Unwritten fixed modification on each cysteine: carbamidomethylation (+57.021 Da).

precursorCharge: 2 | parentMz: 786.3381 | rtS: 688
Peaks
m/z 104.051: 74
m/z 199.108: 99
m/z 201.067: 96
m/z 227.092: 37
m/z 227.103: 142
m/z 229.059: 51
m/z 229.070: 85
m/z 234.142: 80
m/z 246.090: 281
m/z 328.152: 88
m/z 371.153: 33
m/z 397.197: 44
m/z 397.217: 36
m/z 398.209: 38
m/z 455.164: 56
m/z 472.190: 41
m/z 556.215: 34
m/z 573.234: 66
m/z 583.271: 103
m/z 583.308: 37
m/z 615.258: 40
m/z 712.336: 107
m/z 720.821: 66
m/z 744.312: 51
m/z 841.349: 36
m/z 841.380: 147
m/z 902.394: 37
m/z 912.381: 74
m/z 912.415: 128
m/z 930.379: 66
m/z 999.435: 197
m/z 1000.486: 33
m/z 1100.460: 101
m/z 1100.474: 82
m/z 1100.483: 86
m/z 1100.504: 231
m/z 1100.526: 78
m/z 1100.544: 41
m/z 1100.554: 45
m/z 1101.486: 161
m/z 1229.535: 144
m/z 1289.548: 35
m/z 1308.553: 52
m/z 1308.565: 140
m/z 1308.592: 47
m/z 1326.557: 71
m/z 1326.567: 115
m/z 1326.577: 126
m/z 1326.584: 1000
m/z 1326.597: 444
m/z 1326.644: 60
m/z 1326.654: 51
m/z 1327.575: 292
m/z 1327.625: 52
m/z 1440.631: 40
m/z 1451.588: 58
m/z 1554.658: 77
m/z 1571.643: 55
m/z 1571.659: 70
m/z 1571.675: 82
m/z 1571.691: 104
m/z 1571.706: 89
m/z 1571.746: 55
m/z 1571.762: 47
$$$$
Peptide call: MNPETSAEEWYSK
Reliability: very strong, 99%
Other contenders: none
Theoretical neutral mass: 1570.6610 Da; Mass error: +0.4 ppm; Explained intensity: 47%; Backbone bonds with an ion: 9 of 12; Precursor neutral mass: 1570.662 Da
What each peak is: 104.051 imm(M) | 199.108 int. PE-CO | 227.103 int. PE | 234.142 y2 | 246.090 b2 | 328.152 int. PET | 455.164 b4-NH3 | 472.190 b4 | 556.215 b5-NH3 | 573.234 b5 | 615.258 y10²⁺ | 712.336 y5 | 720.821 y12²⁺ | 841.380 y6 | 912.415 y7 | 999.435 y8 | 1100.483 y9 | 1229.535 y10 | 1308.565 y11-H2O | 1326.584 y11 | 1440.631 y12 | 1571.675 prec

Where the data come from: The sample originates from Pseudomonas syringae. Secretome of Pseudomonas syringae pv. actinidiae biovar 3 was compared after 24 h in hrp-inducing minimal medium with or without kiwifruit or tomato leaf extract. The study asks how plant signals and temperature affect type III secretion and protein secretion. Conditions of this sample: material: culture supernatant (secretome); medium: hrp-inducing minimal medium (HIM). Proteolysis: trypsin. The spectra were recorded on TripleTOF 5600.